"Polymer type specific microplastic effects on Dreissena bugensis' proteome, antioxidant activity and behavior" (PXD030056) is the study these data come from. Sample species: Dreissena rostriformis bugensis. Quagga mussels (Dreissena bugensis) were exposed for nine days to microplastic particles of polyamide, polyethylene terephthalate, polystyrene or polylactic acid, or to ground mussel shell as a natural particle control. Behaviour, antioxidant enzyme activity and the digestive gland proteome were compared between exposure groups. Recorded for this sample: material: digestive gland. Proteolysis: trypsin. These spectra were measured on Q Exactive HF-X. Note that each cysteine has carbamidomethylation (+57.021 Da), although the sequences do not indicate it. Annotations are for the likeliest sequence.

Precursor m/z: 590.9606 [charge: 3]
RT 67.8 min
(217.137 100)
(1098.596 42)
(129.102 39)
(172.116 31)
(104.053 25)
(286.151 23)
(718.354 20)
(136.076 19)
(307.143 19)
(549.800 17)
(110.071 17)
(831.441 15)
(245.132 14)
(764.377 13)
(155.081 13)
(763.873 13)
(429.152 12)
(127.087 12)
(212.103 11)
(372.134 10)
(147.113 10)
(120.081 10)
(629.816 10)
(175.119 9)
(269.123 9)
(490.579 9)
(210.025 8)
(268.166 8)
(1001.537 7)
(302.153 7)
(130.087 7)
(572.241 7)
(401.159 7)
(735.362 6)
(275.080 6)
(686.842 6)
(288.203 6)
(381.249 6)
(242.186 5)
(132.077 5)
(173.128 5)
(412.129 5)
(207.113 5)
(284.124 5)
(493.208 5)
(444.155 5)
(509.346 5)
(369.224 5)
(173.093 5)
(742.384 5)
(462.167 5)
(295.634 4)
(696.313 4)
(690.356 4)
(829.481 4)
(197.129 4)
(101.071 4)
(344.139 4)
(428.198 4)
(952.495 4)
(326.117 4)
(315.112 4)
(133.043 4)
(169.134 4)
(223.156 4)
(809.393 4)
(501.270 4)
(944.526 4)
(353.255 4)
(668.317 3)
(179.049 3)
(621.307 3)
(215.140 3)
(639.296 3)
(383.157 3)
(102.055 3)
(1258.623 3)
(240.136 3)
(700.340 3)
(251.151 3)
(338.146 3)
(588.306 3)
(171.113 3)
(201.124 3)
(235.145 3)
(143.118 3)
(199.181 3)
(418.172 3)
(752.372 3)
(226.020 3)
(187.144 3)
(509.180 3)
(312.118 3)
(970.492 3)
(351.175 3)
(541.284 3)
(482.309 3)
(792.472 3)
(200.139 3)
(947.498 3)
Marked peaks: a2 at 217.14 | y10 at 1098.60 | y1-18 at 129.10 | imm(M) at 104.05 | y6 at 718.35 | y2 at 307.14 | y10^2 at 549.80 | y7 at 831.44 | b2 at 245.13 | y14^2 13C at 764.38 | int. GP at 155.08 | y14^2 at 763.87 | int. GPNC at 429.15 | int. GP-28 at 127.09 | int. PN at 212.10 | int. PNC at 372.13 | y1 at 147.11 | y11^2 at 629.82 | int. GPN at 269.12 | y13^3 at 490.58 | int. LGP at 268.17 | y9 at 1001.54 | b3 at 302.15 | y1-17 at 130.09 | y5-18 at 572.24 | y13^2 at 735.36 | int. NC at 275.08 | y12^2 at 686.84 | int. PGII at 381.25 | int. IK at 242.19 | int. PGE at 284.12 | y4 at 493.21 | int. PGEC at 444.16 | int. PGIIK at 509.35 | y5^2 at 295.63 | int. CPGI at 428.20 | int. CPG at 315.11 | imm(C(cam)) at 133.04 | y9^2 at 501.27 | y8 at 944.53 | y11-17^2 at 621.31 | int. PNCPGI at 639.30 | imm(E) at 102.06 | y11 at 1258.62 | y6-18 at 700.34 | int. LG at 171.11 | int. LG-28 at 143.12 | y3-18 at 418.17 | y10-17^2 at 541.28
Candidate: MLGPNCPGIIKPGECK
ID confidence: 99%
Also possible: -
Modified residues: only the fixed ones
Precursor mass error: -1.5 ppm
Matched intensity: 66%
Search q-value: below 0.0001
From protein: Succinate--CoA ligase [ADP/GDP-forming] subunit alpha, mitochondrial (DPMN_165369, A0A9D4IWB7)
Protein positions: 146-161
Residues the ladder does not order: M1-L2, G13-E14